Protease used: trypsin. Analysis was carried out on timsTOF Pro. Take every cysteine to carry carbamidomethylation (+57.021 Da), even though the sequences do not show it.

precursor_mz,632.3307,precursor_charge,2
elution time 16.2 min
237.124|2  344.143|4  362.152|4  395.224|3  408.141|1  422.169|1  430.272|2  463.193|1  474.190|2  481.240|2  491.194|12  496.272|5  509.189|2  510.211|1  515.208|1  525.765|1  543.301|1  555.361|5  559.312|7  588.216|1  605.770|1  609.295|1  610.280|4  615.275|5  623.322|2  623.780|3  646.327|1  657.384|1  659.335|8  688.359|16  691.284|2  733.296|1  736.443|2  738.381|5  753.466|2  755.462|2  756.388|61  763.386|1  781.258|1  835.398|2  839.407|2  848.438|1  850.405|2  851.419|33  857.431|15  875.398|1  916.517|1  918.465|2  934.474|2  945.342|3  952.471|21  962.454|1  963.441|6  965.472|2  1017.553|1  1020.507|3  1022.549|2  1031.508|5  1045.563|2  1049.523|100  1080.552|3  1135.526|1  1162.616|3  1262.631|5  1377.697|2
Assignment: TLPTYEEAIAR (99%)
Mods: none | Calculated mass: 1262.6507 Da | Precursor mass error: -3.0 ppm | Share of listed intensity explained: 49% | Bonds covered: 7 of 10 | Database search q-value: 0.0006 | Measured neutral mass: 1262.647 Da | Cleavage: one end was not made by the enzyme | Order not shown by the fragments: A8-R11
Annotated peaks: b4-18 (395.224), y4 (430.272), y5 (559.312), p-18^2 (623.322), y6 (688.359), y7 (851.419), y8-18 (934.474), y8 (952.471), y9-18 (1031.508), y9 (1049.523), y10 (1162.616)